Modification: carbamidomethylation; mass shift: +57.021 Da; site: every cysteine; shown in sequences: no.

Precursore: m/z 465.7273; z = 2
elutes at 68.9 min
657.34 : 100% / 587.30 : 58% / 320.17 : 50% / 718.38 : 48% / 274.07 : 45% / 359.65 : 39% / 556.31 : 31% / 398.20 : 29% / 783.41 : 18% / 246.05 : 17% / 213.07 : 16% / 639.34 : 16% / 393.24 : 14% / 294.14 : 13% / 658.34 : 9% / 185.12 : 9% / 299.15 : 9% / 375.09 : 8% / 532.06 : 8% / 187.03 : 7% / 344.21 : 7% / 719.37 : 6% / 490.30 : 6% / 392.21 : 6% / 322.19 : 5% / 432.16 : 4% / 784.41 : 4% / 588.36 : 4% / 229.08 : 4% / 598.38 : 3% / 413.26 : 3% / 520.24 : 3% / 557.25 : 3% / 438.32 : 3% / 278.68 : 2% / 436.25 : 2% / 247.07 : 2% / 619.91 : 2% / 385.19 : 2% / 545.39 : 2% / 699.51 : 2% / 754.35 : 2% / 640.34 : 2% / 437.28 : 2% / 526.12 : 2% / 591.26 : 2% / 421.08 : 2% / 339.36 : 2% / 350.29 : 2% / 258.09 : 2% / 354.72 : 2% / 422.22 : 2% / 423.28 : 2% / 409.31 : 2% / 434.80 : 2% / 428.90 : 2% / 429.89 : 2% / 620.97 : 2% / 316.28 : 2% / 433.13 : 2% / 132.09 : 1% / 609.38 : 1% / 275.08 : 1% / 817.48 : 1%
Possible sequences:
#1 SWTYAFR (confidence 95%)
Modified residues: none
Bond coverage: 4 of 6
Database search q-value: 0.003
Species: Mesomycoplasma hyopneumoniae
Fragment annotation:
657.34 : 100% = y(5) / 587.30 : 58% = ? / 320.17 : 50% = y(5)-H2O^2 / 718.38 : 48% = ? / 274.07 : 45% = b(2) / 359.65 : 39% = ? / 556.31 : 31% = y(4) / 398.20 : 29% = ? / 783.41 : 18% = ? / 246.05 : 17% = a(2) / 213.07 : 16% = ? / 639.34 : 16% = y(5)-H2O / 393.24 : 14% = y(3) / 294.14 : 13% = ? / 658.34 : 9% = y(5) M+1 / 185.12 : 9% = ? / 299.15 : 9% = ? / 375.09 : 8% = b(3) / 532.06 : 8% = ? / 187.03 : 7% = ? / 344.21 : 7% = ? / 719.37 : 6% = ? / 490.30 : 6% = ? / 392.21 : 6% = ? / 322.19 : 5% = y(2) / 432.16 : 4% = ? / 784.41 : 4% = ? / 588.36 : 4% = ? / 229.08 : 4% = ? / 598.38 : 3% = ? / 413.26 : 3% = ? / 520.24 : 3% = b(4)-H2O / 557.25 : 3% = y(4) M+1 / 438.32 : 3% = ? / 278.68 : 2% = y(4)^2 / 436.25 : 2% = ? / 247.07 : 2% = ? / 619.91 : 2% = ? / 385.19 : 2% = ? / 545.39 : 2% = ? / 699.51 : 2% = ? / 754.35 : 2% = ? / 640.34 : 2% = ? / 437.28 : 2% = ? / 526.12 : 2% = ? / 591.26 : 2% = ? / 421.08 : 2% = ? / 339.36 : 2% = ? / 350.29 : 2% = ? / 258.09 : 2% = ? / 354.72 : 2% = ? / 422.22 : 2% = ? / 423.28 : 2% = ? / 409.31 : 2% = ? / 434.80 : 2% = ? / 428.90 : 2% = ? / 429.89 : 2% = ? / 620.97 : 2% = ? / 316.28 : 2% = ? / 433.13 : 2% = ? / 132.09 : 1% = ? / 609.38 : 1% = ? / 275.08 : 1% = ? / 817.48 : 1% = ?

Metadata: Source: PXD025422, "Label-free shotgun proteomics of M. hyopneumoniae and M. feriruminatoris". Species in the dataset: Mesomycoplasma hyopneumoniae 232 and Mycoplasma feriruminatoris. Experimental condition: strain: 232; material: cells; medium: Hayflick medium without glucose with 0.5% sodium pyruvate; time: 48 h growth. The proteins were cleaved with trypsin. Setup: LTQ Orbitrap Velos, CID. Fragments were measured at unit resolution, so match them within 0.5 m/z.